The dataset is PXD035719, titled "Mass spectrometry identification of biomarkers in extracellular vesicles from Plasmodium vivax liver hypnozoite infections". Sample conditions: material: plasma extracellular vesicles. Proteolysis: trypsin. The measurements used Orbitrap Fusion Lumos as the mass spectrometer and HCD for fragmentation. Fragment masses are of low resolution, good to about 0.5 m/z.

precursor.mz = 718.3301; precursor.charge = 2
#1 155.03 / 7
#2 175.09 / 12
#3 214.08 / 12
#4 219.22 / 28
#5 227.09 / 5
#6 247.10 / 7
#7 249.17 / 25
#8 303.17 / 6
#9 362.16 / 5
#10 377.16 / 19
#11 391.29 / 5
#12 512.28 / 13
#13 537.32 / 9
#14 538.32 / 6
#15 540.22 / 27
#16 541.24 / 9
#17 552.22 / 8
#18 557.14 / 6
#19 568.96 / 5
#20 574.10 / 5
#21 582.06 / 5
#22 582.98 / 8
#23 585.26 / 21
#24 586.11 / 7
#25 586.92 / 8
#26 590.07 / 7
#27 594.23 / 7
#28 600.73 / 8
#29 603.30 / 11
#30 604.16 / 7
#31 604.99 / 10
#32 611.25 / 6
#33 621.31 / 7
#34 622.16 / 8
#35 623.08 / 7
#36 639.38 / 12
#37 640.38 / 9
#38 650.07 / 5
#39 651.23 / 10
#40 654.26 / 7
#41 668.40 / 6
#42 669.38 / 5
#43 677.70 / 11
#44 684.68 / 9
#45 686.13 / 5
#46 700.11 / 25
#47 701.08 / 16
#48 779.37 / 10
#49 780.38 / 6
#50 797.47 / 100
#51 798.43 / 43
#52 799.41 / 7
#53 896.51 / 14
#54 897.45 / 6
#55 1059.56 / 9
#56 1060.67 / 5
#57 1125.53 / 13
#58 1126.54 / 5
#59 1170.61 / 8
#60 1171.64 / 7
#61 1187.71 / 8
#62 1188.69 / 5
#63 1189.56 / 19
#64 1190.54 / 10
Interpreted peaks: 249.17 b2, 377.16 b3, 512.28 a4, 540.22 b4, 541.24 b4 isotope, 585.26 y5, 586.11 y5 isotope, 611.25 a5, 621.31 b5-H2O, 622.16 b5-NH3, 639.38 b5, 779.37 y7-H2O, 797.47 y7, 798.43 y7 isotope, 896.51 y8, 897.45 y8 isotope, 1059.56 y9, 1060.67 y9 isotope, 1170.61 y10-NH3, 1171.64 y10-NH3 isotope, 1187.71 y10, 1188.69 y10 isotope, 1190.54 b10
Shortlist:
  TM[+15.9949]QYVPN[+0.9840]SHDVK (speculative, 30%)
  anything else (fair, 70%)
Measured neutral mass: 1434.646 Da